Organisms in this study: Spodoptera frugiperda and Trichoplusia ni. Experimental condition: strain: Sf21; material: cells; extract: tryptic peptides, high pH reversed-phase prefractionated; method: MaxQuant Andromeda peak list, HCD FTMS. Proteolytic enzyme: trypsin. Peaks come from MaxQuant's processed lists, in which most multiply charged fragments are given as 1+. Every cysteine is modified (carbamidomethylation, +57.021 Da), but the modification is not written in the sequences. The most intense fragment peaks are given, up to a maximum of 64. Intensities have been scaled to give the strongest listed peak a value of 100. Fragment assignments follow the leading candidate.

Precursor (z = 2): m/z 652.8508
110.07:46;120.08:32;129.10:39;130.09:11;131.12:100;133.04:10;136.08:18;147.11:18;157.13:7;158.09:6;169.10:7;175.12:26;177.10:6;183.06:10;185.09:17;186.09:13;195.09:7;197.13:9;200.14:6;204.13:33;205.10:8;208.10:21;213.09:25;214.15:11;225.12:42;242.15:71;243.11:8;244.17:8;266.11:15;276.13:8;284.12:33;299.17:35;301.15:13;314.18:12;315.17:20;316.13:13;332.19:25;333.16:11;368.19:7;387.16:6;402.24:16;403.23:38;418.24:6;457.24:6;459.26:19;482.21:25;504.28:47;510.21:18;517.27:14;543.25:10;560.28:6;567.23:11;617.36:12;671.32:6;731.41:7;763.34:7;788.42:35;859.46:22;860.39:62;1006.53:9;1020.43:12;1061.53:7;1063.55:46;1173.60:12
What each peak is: y1 147.11, y2 204.13, y3 332.19, y4 403.23, y5 504.28, y6 617.36, y7 731.41, y8 788.42, y9 859.46, y10 1006.53, y11 1063.55, b2 242.15, b3 299.17, b5 517.27, y1-H2O 129.10, y1-NH3 130.09, y3-H2O 314.18, y3-NH3 315.17, y12-H2O 1173.60, b2-NH3 225.12, b7-NH3 671.32, a2 214.15, internal QG-CO 158.09, internal GF-CO 177.10, internal QG 186.09, internal GF 205.10, internal AGN 243.11, internal GFA 276.13, internal TAQ 301.15, internal QGF 333.16, immonium F 120.08
Best candidate: LQGFAGNITAQGK - almost certain, 99%
Modified residues: none
Mass error: -1.1 ppm
Explained intensity: 53%
Backbone bonds with an ion: 11 of 12
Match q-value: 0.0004
Measured neutral mass: 1303.687 Da